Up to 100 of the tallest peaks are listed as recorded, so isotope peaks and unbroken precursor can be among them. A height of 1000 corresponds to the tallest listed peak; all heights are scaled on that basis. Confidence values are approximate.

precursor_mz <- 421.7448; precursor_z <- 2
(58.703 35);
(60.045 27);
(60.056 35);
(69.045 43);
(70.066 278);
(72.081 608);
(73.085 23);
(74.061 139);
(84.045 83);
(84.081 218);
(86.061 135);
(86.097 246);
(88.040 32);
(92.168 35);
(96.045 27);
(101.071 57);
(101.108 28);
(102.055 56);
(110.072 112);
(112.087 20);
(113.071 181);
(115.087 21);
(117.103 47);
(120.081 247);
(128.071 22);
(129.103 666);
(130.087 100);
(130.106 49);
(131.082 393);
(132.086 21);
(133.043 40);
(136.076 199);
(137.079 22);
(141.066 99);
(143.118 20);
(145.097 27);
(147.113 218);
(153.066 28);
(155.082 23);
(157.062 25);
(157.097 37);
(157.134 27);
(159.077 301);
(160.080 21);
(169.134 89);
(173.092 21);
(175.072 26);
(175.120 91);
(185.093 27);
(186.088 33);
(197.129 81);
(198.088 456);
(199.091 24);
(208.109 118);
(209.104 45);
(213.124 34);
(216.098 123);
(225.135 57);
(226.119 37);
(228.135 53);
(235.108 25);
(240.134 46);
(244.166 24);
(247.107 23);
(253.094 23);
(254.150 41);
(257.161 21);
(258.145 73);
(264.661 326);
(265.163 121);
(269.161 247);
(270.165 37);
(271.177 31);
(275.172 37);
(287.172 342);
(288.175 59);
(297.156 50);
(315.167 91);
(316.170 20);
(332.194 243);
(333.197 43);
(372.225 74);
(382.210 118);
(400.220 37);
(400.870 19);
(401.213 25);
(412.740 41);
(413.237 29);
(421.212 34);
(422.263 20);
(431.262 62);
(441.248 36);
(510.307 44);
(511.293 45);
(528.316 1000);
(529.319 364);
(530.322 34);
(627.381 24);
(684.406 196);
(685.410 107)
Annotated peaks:
| m/z | ion |
|---|---|
| 147.11 | y1 |
| 275.17 | y2 |
| 332.19 | y3 |
| 431.26 | y4 |
| 528.32 | y5 |
| 264.66 | y5 2+ |
| 627.38 | y6 |
| 684.41 | y7 |
| 159.08 | b2 |
| 216.10 | b3 |
| 315.17 | b4 |
| 511.29 | b6 |
| 129.10 | y1-H2O |
| 130.09 | y1-NH3 |
| 257.16 | y2-H2O |
| 258.15 | y2-NH3 |
| 141.07 | b2-H2O |
| 198.09 | b3-H2O |
| 297.16 | b4-H2O |
| 131.08 | a2 |
| 287.17 | a4 |
| 412.74 | p-H2O 2+ |
| 157.10 | internal-GV |
| 169.13 | internal-VP-CO |
| 186.09 | internal-GQ |
| 197.13 | internal-VP |
| 254.15 | internal-GVP |
| 382.21 | internal-PVGQ |
| 70.07 | immonium P |
| 72.08 | immonium V |
| 74.06 | immonium T |
| 84.05 | immonium Q-NH3 |
| 84.08 | immonium K-NH3 |
| 101.07 | immonium Q |
| 101.11 | immonium K |
| 73.09 | immonium V 13C |
| 130.11 | y1-H2O 13C |
| 132.09 | a2 13C |
| 160.08 | b2 13C |
| 199.09 | b3-H2O 13C |
| 265.16 | y5 2+ 13C |
| 288.18 | a4 13C |
| 316.17 | b4 13C |
| 333.20 | y3 13C |
| 413.24 | p-H2O 2+ 13C |
| 529.32 | y5 13C |
| 530.32 | y5 13C2 |
| 685.41 | y7 13C |
Candidates, best first:
* GTGVPVGQK, secure, 99%
Modifications: none
Monoisotopic mass: 841.4658 Da
Error: +11.0 ppm
Matched intensity: 72%
Backbone bonds with an ion: 7 of 8
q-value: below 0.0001
Residues the ladder does not order: G1-T2

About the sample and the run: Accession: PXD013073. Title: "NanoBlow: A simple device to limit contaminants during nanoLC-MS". Sample organism: Mus musculus. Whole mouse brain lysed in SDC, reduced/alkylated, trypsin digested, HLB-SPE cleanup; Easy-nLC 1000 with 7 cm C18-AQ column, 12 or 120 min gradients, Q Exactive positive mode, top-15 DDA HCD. The sample: material: brain tryptic digest; dose: 100 ng peptide injected. Digested with trypsin. Recorded with HCD fragmentation (instrument: Q Exactive).